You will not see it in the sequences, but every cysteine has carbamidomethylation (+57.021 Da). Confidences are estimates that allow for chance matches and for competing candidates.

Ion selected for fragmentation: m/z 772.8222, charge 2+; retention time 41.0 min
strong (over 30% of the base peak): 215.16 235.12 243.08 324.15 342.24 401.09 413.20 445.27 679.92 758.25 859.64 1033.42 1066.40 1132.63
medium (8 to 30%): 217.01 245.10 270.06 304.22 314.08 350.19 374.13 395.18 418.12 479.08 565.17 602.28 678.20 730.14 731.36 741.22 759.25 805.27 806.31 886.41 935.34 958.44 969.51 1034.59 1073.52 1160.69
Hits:
  SM[+15.9949]DEMEQLFNER (prob. 0.98)
Modifications: oxidation on M2
Calculated mass: 1543.6283 Da
Share of listed intensity explained: 25%
Backbone bonds with an ion: 9 of 11
Organism: Bacillus subtilis
Precursor neutral mass: 1543.630 Da
Fragment matches: y2 +ER (304.22); y3 +N (418.12); y4 +F (565.17); y5 +L (678.20); y6 +Q (806.31); y7 +E (935.34); y8 +M (1066.40); b2 +SM[+15.9949] (235.12); b3 +D (350.19); b4 +E (479.08); y3-NH3 (401.09); b2-H2O (217.01)

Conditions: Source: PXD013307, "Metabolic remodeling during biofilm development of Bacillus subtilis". The specimen is from Bacillus subtilis subsp. subtilis NCIB 3610 = ATCC 6051 = DSM 10. The sample: strain: NCIB 3610; material: pellicle biofilm cells; time: 28 h. Proteolysis was carried out with trypsin. Ions fragmented via HCD. Low-resolution MS/MS; allow 0.5 m/z on fragment masses.